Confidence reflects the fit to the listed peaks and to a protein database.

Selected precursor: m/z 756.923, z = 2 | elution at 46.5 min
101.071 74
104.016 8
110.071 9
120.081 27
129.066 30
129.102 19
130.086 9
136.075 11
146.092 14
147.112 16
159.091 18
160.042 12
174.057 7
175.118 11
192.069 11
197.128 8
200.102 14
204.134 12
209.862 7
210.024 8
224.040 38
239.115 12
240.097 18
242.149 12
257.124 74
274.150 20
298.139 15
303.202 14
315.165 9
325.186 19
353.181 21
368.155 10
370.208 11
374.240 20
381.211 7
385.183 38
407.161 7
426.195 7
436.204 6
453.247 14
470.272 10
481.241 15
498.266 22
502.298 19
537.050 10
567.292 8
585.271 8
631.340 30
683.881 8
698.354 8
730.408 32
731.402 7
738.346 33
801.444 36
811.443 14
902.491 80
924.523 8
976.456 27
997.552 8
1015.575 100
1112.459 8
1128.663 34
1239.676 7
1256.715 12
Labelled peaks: 147.112: y1 +K; 303.202: y3 +GV; 374.240: y4 +A; 502.298: y5 +Q; 631.340: y6 +E; 730.408: y7 +V; 801.444: y8 +A; 902.491: y9 +T; 1015.575: y10 +L; 1128.663: y11 +I; 1256.715: y12 +Q; 129.066: b2 +GA; 257.124: b3 +Q; 385.183: b4 +Q; 498.266: b5 +I; 129.102: y1-H2O; 130.086: y1-NH3; 683.881: y13-H2O++; 239.115: b3-H2O; 240.097: b3-NH3; 368.155: b4-NH3; 481.241: b5-NH3; 101.071: a2; 470.272: a5; 200.102: int(AQ); 242.149: int(QI); 370.208: int(QQI)
Sequence: GAQQILTAVEQAGVK (very high)
Molecular formula: C65H113N19O22
Monoisotopic mass: 1511.8308 Da
Share of listed intensity explained: 62%
Cleavages seen: 12 of 14
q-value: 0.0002
Neutral mass: 1511.831 Da
Order not shown by the fragments: G1-A2, G13-V14

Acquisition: Digest: trypsin. MS instrument: Q Exactive HF.